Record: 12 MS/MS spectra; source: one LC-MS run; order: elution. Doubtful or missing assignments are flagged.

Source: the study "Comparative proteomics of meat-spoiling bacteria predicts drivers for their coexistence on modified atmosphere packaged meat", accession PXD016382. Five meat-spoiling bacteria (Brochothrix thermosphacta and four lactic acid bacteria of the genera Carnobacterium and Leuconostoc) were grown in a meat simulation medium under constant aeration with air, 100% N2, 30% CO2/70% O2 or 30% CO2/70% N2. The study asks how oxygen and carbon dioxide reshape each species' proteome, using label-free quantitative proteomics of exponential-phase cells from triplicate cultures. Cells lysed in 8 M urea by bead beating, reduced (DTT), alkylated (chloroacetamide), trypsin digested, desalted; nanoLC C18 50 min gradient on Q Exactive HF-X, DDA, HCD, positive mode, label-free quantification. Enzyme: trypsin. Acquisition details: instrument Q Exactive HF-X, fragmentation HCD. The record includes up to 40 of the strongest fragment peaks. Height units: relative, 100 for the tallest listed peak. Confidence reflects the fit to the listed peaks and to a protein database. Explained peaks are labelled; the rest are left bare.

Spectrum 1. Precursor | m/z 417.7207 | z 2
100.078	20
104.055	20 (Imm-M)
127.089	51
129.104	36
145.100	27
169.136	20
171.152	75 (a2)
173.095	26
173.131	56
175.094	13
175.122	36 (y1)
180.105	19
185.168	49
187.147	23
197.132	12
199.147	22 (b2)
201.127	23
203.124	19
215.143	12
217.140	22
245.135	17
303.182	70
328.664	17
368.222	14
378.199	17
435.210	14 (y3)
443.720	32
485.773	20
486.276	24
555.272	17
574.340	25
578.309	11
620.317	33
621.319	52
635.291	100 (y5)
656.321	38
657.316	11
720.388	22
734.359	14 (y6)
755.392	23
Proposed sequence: VVAEMER picked at isotope +1, probable, 90%
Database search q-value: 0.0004

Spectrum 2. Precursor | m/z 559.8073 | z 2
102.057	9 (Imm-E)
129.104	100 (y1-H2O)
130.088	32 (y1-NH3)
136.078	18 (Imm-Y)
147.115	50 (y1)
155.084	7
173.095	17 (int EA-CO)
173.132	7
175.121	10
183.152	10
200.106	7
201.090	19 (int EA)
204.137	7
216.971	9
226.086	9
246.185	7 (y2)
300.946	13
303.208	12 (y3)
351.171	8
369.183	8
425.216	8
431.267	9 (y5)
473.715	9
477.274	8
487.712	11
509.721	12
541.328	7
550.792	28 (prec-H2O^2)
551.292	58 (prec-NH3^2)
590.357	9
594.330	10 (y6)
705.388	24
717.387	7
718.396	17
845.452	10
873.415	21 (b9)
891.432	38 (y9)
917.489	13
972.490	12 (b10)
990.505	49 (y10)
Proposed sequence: KVD[Dehydrated]EAYGAGVK, uncertain, 60%; else KVDE[Dehydrated]AYGAGVK, outside chance, 30%
Species: Brochothrix thermosphacta

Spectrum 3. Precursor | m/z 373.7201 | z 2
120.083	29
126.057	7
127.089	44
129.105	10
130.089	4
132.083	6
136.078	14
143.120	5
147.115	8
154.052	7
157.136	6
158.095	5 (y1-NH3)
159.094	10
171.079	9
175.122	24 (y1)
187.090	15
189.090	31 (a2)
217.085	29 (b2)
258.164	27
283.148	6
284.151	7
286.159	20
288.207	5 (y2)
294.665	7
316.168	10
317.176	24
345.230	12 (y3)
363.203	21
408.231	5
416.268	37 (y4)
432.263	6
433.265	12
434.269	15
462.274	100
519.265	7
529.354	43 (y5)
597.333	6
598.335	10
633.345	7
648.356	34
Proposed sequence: SEIAGIR picked at isotope +1, secure, 99%
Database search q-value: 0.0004

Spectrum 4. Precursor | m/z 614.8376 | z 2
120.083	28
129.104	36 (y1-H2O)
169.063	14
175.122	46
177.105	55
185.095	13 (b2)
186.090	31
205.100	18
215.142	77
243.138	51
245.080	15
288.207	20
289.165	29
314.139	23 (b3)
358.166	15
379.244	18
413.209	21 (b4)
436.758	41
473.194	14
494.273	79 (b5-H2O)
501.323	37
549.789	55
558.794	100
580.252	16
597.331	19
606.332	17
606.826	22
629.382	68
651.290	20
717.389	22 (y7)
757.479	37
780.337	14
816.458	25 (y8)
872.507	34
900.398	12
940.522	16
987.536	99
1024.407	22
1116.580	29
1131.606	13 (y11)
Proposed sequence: PSEVVAVGDEVK, favoured, 75%; else anything else, outside chance, 25%

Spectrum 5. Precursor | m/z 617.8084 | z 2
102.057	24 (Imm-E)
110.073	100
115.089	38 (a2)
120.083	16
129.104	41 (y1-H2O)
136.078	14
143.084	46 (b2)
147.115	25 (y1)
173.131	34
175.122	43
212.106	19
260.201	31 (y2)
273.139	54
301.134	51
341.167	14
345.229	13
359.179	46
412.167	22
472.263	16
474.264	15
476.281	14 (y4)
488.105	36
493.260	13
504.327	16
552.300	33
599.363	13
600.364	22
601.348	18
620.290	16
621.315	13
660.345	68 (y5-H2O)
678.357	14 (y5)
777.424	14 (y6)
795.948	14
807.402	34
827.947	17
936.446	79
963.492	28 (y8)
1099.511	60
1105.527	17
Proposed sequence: AAEGEVW[Oxidation]TDLK, favoured, 75%; else anything else, outside chance, 25%

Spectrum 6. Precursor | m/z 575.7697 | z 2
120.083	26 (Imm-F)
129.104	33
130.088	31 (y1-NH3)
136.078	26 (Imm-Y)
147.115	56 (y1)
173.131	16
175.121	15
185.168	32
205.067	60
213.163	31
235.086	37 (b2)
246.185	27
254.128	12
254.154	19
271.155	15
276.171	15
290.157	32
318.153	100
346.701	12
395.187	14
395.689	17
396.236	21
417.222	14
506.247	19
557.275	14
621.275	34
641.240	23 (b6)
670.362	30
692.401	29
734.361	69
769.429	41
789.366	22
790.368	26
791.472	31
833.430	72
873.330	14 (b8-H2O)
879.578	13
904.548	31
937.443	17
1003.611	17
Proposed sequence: HN[Ammonia-loss]FGSDYSLK, outside chance, 35%; else anything else, favoured, 65%

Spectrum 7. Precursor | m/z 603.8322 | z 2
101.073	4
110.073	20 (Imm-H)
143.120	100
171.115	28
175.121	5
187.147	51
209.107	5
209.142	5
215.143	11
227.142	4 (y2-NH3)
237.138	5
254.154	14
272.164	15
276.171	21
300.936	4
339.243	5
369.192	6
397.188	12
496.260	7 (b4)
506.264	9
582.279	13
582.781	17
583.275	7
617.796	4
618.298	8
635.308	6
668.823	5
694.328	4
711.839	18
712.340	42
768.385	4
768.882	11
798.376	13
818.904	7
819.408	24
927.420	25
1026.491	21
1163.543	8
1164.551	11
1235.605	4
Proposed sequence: FYGKLTDHPK picked at isotope +1, outside chance, 35%; else anything else, favoured, 65%

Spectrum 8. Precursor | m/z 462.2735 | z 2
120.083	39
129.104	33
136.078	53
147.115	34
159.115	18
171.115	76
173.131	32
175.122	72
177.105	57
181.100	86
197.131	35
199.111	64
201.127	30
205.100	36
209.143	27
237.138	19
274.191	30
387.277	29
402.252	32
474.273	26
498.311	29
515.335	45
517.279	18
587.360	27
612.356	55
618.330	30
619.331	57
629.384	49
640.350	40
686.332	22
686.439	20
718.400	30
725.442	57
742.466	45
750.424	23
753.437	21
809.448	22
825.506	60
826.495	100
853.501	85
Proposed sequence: no confident match

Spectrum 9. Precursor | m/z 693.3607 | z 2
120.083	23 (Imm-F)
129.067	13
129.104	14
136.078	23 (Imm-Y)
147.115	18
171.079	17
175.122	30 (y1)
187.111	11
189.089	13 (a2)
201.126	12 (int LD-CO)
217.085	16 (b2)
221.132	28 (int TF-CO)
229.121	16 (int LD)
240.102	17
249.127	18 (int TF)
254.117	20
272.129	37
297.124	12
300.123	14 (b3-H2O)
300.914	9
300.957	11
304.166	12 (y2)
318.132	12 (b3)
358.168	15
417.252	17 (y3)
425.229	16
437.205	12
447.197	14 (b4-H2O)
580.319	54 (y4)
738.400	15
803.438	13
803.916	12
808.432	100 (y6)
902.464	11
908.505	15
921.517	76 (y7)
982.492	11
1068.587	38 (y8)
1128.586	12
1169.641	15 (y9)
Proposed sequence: TS[Formyl]TFLDIYIER, uncertain, 40%; else [Formyl]-TSTFLDIYIER, outside chance, 25%; else T[Formyl]STFLDIYIER, outside chance, 15%; else anything else, outside chance, 20%

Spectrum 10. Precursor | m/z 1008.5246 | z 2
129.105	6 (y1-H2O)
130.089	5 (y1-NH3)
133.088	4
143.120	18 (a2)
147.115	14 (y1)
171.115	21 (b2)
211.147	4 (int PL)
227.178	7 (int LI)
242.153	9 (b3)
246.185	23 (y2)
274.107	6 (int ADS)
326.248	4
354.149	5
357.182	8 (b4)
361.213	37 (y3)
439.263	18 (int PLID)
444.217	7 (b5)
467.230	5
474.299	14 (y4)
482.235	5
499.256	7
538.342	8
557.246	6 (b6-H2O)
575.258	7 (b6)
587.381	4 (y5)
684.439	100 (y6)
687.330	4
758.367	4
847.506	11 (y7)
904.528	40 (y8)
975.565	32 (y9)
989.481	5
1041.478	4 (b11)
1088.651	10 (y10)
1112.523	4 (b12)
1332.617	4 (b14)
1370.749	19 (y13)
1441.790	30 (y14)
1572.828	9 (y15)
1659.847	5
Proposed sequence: GLADSMAN[Ammonia-loss]GQLAGYPLIDVK, uncertain, 50%; else GLADSMANGQ[Ammonia-loss]LAGYPLIDVK, outside chance, 25%; else anything else, outside chance, 25%

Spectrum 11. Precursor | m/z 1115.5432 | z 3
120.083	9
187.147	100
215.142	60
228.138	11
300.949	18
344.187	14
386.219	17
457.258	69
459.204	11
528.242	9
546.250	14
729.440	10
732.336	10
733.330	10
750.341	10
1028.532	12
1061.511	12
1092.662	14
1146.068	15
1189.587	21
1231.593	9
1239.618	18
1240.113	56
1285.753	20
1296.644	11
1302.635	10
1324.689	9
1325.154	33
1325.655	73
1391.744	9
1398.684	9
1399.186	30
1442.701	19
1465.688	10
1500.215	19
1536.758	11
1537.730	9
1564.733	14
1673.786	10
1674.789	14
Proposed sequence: none found

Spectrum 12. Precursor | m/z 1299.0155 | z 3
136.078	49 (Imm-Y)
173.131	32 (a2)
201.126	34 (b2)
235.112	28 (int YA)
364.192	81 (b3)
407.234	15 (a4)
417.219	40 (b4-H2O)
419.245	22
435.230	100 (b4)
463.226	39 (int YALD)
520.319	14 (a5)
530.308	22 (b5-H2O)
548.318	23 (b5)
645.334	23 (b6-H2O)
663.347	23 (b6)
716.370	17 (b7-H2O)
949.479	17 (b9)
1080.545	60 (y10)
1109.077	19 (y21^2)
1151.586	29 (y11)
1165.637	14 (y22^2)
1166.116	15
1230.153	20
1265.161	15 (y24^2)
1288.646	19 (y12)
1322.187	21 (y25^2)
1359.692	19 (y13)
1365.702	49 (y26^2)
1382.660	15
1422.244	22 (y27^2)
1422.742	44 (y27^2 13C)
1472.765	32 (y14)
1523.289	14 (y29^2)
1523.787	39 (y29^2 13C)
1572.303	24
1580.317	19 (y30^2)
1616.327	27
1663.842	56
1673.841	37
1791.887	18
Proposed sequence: SIYALDANTTLSNAQITETIQTAIAHAPSAFNSQTTK picked at isotope +2, probable, 95%
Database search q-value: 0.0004